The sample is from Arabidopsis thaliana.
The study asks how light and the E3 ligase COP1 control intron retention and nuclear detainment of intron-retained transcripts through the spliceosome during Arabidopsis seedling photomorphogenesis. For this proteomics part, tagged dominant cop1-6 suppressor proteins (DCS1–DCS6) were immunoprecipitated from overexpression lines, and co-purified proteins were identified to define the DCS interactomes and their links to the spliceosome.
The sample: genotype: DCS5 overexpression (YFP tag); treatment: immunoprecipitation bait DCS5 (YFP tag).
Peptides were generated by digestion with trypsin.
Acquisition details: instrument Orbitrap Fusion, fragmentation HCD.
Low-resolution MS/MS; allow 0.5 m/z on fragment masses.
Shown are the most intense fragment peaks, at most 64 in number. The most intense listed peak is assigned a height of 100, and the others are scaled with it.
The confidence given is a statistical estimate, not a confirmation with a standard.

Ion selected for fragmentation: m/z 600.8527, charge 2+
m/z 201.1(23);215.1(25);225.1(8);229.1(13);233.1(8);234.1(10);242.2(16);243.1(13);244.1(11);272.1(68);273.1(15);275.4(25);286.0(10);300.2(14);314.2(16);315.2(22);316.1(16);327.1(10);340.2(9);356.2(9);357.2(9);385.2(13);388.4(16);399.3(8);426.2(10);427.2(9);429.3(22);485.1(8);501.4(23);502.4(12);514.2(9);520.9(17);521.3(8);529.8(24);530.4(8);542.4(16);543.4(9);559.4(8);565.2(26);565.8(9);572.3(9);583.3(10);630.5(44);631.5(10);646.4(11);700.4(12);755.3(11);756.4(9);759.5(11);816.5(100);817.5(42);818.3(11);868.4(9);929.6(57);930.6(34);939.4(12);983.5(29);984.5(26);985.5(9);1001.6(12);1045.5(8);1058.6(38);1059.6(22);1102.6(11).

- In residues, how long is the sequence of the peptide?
  A total of 10 residues.

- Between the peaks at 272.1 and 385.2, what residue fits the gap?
  A gap of 113.1 fits leucine or isoleucine (L/I), residue mass 113.1.

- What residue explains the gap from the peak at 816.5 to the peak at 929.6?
  For a gap of 113.1, the match is leucine or isoleucine (L/I), with residue mass 113.1.

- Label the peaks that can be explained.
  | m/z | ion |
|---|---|
| 388.4 | y3 |
| 501.4 | y4 |
| 630.5 | y5 |
| 816.5 | y6 |
| 929.6 | y7 |
| 1058.6 | y8 |
| 529.8 | y8^2+ |
| 272.1 | b3 |
| 385.2 | b4 |
| 700.4 | b6 |
| 631.5 | y5 isotope |
| 817.5 | y6 isotope |
| 930.6 | y7 isotope |
| 1059.6 | y8 isotope |

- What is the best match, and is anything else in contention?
  AAELWELLKK (prob. 99%)

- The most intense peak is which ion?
  m/z 816.5 is y6: the last 6 residues (WELLKK), charge 1+.

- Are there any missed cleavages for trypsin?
  Count: 1. Location: after K9.

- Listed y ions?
  y3, y4, y5, y6, y7 and y8.